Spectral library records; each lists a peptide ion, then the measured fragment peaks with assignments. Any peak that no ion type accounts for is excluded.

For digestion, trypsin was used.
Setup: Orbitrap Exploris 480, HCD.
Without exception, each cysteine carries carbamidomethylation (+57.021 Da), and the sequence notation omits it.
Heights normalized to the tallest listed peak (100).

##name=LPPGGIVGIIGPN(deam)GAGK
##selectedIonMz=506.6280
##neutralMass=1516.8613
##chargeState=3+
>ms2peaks
127.087 : 15 int. PG-28, 129.102 : 18 y1-18
143.119 : 30 int. GI-28, 147.113 : 16 y1
155.082 : 18 int. PG, 171.113 : 23 int. GI
183.149 : 15 a2, 211.144 : 10 b2
212.103 : 11 int. PGG, 272.639 : 22 y6^2
332.194 : 22 y4, 422.240 : 17 b5
447.218 : 41 y5, 521.310 : 13 int. PPGGIV
535.322 : 27 b6, 544.272 : 67 y6
601.293 : 100 y7, 663.421 : 13 a8
691.416 : 100 b8, 714.377 : 44 y8
776.502 : 18 a9, 804.495 : 79 b9
Certainty: 98%